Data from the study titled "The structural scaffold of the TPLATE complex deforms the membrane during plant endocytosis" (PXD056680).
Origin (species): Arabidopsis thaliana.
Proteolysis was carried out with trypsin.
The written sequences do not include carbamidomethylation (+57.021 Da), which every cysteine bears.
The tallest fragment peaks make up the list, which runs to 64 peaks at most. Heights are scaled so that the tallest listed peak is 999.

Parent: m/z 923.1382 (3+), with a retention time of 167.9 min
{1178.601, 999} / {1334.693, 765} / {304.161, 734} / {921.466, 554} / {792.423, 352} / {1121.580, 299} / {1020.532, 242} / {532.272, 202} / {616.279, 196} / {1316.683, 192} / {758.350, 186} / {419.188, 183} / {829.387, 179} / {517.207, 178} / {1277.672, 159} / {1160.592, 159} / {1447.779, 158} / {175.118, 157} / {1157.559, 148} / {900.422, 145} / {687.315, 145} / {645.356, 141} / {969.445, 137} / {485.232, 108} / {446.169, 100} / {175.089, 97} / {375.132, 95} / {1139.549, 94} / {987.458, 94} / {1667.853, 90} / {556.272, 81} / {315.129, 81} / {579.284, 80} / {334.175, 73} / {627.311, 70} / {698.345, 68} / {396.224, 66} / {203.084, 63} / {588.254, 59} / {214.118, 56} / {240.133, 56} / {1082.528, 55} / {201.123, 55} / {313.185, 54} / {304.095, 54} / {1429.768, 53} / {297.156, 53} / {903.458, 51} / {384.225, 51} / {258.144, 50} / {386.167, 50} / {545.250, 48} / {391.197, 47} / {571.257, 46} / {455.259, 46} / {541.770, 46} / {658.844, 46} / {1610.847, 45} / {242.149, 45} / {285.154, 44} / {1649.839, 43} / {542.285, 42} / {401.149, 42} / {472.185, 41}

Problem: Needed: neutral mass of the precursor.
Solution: Neutral mass: 2766.393 Da; formula: (m/z − 1.00728) × 3.

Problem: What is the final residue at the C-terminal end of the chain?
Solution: Arginine, i.e. R.

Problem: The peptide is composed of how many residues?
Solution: Its length is 28 residues.

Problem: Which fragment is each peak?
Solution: y1+ +R at 175.118, y2+ +E at 304.161, y3+ +D at 419.188, y4+ +L at 532.272, y5+ +L at 645.356, y6+ +F at 792.423, y7+ +E at 921.466, y8+ +V at 1020.532, y9+ +T at 1121.580, y10+ +G at 1178.601, y11+ +V at 1277.672, y12+ +G at 1334.693, y13+ +I at 1447.779, y14+ +Y at 1610.847, y15+ +G at 1667.853, b2+ +AM at 203.084, b4+ +GD at 375.132, b5+ +A at 446.169, b6+ +A at 517.207, b7+ +V at 616.279, b8+ +A at 687.315, b9+ +A at 758.350, b10+ +A at 829.387, b11+ +A at 900.422, b12+ +S at 987.458, b14+ +IG at 1157.559, y7-H2O+ at 903.458, y10-H2O+ at 1160.592, y12-H2O+ at 1316.683, y12-H2O++ at 658.844, y13-H2O+ at 1429.768, y15-H2O+ at 1649.839, b12-H2O+ at 969.445, b13-H2O+ at 1082.528, b14-H2O+ at 1139.549, a2+ at 175.089, int. SI at 201.123, int. AAA at 214.118, int. SIG-H2O at 240.133, int. AAV at 242.149, int. SIG at 258.144, int. AAAA at 285.154, int. MGD at 304.095, int. AAVA at 313.185, int. GDAA at 315.129, int. IGY at 334.175, int. GYIG at 391.197

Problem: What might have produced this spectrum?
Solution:
1. AMGDAAVAAAASIGYIGVGTVEFLLDER, probability 0.99

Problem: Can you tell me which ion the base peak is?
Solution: The peak at m/z 1178.601 belongs to y10+, i.e. the last 10 residues (GTVEFLLDER), charge 1+.

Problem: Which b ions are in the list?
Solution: b2, b4, b5, b6, b7, b8, b9, b10, b11, b12 and b14.